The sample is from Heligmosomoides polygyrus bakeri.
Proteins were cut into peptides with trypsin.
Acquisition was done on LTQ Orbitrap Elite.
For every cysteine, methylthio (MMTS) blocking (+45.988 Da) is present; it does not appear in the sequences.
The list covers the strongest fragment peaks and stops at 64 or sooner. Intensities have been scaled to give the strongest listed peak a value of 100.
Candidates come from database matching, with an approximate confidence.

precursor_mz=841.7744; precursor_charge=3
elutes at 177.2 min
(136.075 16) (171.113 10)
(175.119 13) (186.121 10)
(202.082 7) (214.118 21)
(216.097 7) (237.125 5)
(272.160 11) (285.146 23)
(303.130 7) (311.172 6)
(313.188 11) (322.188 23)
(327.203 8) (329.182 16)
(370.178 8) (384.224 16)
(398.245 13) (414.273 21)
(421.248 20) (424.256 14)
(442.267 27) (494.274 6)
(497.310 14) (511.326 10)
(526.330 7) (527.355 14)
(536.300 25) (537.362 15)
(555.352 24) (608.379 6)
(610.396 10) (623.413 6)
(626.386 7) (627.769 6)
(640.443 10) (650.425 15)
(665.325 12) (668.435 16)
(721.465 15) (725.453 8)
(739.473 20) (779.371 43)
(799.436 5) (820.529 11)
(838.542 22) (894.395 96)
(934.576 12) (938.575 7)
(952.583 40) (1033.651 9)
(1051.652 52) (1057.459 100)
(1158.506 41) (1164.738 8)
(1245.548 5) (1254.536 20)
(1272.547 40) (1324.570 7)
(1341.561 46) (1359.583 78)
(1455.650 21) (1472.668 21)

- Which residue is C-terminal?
  Arginine (R)

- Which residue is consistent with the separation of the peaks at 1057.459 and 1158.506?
  Peak-to-peak difference 101.047; matches threonine (T), residue mass 101.048.

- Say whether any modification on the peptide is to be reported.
  The answer is no.

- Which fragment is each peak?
  m/z 175.119: y1 +R
m/z 322.188: y2 +F
m/z 665.325: y5 +EDV
m/z 779.371: y6 +N
m/z 894.395: y7 +D
m/z 1057.459: y8 +Y
m/z 1158.506: y9 +T
m/z 1272.547: y10 +N
m/z 1359.583: y11 +S
m/z 1472.668: y12 +L
m/z 171.113: b2 +LG
m/z 272.160: b3 +T
m/z 329.182: b4 +G
m/z 442.267: b5 +L
m/z 555.352: b6 +L
m/z 668.435: b7 +L
m/z 739.473: b8 +A
m/z 838.542: b9 +V
m/z 952.583: b10 +N
m/z 1051.652: b11 +V
m/z 1164.738: b12 +L
m/z 1254.536: y10-H2O
m/z 627.769: y10-H2O++
m/z 1341.561: y11-H2O
m/z 1455.650: y12-NH3
m/z 311.172: b4-H2O
m/z 424.256: b5-H2O
m/z 650.425: b7-H2O
m/z 721.465: b8-H2O
m/z 820.529: b9-H2O
m/z 934.576: b10-H2O
m/z 1033.651: b11-H2O
m/z 414.273: a5
m/z 527.355: a6
m/z 640.443: a7
m/z 202.082: SN internal
m/z 214.118: VN internal
m/z 216.097: NT internal
m/z 303.130: SNT internal
m/z 313.188: VNV internal
m/z 327.203: NVL internal
m/z 384.224: AVNV internal
m/z 136.075: imm Y

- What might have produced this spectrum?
  LGTGLLLAVNVLSNTYDNEDVFR
How sure: very high, 99%
Alternative assignments: none close

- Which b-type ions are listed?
  b2, b3, b4, b5, b6, b7, b8, b9, b10, b11 and b12.

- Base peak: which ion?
  The peak at m/z 1057.459 is y8: the last 8 residues (YDNEDVFR), charge 1+.